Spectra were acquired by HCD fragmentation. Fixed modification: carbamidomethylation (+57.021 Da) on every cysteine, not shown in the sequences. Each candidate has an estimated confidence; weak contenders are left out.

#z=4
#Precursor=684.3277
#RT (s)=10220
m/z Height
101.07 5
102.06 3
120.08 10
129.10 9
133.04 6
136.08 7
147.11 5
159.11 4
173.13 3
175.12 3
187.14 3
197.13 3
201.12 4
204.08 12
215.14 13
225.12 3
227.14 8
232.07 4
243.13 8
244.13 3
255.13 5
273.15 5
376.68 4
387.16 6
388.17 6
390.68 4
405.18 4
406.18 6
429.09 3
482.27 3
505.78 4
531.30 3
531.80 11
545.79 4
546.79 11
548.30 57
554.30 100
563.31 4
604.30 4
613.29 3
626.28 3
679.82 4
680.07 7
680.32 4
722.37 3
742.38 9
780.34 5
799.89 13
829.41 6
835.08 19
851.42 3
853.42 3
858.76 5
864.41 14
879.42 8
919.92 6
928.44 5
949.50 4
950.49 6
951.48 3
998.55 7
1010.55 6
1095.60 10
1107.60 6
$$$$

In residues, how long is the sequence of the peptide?
23 residues long.

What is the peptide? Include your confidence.
CAGSRTFVQEDIYDEFVERSVAR (very high, 99%)

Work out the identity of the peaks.
175.12 [y1], 482.27 [y8^2], 546.79 [y9^2], 604.30 [y10^2], 742.38 [y12^2], 799.89 [y13^2], 864.41 [y14^2], 928.44 [y15^2], 835.08 [y21^3], 858.76 [y22^3], 232.07 [b2], 780.34 [b7], 390.68 [b7^2], 879.42 [b8], 626.28 [b11^2], 919.92 [y15-17^2], 133.04 [a1], 204.08 [a2], 851.42 [a8], 679.82 [prec-18^4], 680.07 [prec-17^4], 101.07 [imm Q], 102.06 [imm E], 120.08 [imm F], 136.08 [imm Y], 680.32 [prec-17^4+i]

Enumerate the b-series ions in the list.
b2, b7, b8 and b11.